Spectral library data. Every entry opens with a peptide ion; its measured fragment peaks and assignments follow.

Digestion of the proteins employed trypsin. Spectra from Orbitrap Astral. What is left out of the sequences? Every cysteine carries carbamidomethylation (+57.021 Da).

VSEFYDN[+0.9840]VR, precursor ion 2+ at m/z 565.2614
- 274.187:100% y2
- 667.303:86% y5
- 504.240:83% y4
- 814.371:74% y6
- 1030.447:63% y8
- 298.139:56% b3-H2O
- 943.415:39% y7
- 389.214:39% y3
- 169.097:34% b2-H2O
- 136.076:28% imm(Y)
- 159.112:27% a2
- 430.257:27%
- 187.107:26% b2
- 316.150:22% b3
- 859.505:21%
- 421.752:20%
- 558.336:20%
- 221.128:20%
- 129.102:19%
Confidence: 99%